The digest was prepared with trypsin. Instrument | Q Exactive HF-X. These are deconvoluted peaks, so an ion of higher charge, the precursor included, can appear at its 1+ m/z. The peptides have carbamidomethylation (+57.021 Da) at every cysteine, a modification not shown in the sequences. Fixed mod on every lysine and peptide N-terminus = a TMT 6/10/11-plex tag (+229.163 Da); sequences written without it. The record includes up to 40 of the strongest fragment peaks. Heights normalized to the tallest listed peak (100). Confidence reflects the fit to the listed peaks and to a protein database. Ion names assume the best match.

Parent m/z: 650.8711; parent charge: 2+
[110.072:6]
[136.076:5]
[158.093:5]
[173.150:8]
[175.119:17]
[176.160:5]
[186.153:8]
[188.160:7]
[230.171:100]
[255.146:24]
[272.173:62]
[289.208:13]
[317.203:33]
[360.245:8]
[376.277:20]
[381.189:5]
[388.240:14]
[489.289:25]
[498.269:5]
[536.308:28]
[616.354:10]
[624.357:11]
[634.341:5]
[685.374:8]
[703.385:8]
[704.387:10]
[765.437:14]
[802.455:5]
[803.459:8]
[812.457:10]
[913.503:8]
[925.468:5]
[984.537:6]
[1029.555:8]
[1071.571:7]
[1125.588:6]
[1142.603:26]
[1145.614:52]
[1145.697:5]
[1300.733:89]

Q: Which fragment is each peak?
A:
  376.277 y1 +K
  536.308 y2 +C
  812.457 y4 +YI
  913.503 y5 +T
  984.537 y6 +A
  317.203 b1 +S
  388.240 b2 +A
  489.289 b3 +T
  765.437 b5 +YI
  925.468 b6 +C
  634.341 b4-H2O
  289.208 a1
  360.245 a2
  1300.733 precursor
  136.076 imm Y
  230.171 cleaved tag

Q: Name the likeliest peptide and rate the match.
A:
1) SATYICK (prob. 98%)